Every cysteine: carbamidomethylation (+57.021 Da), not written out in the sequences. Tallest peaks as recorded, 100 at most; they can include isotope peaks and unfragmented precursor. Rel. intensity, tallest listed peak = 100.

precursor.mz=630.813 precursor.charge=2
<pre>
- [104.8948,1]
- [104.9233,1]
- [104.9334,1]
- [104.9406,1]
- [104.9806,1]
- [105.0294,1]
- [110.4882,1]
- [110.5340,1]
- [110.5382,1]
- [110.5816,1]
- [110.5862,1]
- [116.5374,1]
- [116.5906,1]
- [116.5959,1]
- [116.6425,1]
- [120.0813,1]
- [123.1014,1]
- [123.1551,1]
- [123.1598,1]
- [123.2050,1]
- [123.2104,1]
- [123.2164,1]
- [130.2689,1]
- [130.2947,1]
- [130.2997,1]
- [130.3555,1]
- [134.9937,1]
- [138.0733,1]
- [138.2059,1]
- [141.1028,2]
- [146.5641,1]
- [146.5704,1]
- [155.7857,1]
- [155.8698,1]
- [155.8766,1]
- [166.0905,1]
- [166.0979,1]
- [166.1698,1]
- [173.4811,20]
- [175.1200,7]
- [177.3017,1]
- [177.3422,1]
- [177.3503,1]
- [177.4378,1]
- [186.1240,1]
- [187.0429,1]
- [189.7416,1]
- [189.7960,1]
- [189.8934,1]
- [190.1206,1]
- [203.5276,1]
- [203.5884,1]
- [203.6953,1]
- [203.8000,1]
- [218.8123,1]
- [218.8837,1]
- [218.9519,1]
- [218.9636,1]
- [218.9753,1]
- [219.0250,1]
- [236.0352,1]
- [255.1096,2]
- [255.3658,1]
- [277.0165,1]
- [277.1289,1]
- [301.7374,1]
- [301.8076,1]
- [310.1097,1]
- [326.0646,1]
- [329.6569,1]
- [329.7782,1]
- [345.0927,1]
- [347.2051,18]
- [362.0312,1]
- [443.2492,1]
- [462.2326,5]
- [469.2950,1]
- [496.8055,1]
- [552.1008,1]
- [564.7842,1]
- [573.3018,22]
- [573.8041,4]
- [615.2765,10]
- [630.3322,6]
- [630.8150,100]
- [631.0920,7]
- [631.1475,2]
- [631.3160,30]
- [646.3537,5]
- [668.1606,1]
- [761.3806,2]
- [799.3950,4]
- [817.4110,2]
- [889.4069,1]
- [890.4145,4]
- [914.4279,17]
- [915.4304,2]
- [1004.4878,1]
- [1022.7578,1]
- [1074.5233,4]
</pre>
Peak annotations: 175.1200 = y1, 255.1096 = b2-NH3, 347.2051 = y3, 462.2326 = y4, 564.7842 = y10-NH3++, 573.3018 = y10++, 573.8041 = y10++ M+1, 615.2765 = b5, 630.8150 = precursor++, 631.3160 = precursor++ M+1, 646.3537 = y6, 761.3806 = y7, 799.3950 = b7, 914.4279 = b8, 915.4304 = b8 M+1
Proposed peptide: DRVEDALN(deam)ATR
Match confidence: almost certain
Modifications: deamidation on N8 | Calculated monoisotopic mass: 1259.6106 Da | Share of listed intensity explained: 63% | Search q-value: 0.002 | Precursor neutral mass: 1259.611 Da | Order not fixed by the main ion series: R2-E4, A6-L7, A9-T10

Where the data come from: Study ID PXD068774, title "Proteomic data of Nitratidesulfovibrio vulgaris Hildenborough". The sample derives from Nitratidesulfovibrio vulgaris str. Hildenborough. Sample details: strain: Hildenborough DSM 644; material: whole cell pellet; treatment: no sulfamethoxazole; dose: 0 µM; medium: hydrogen, acetate, sulfate; time: day 31, late stationary phase; extract: tryptic digest of crude extract. The digesting enzyme was trypsin. The mass spectrometer used was Orbitrap Fusion, with HCD as the fragmentation method.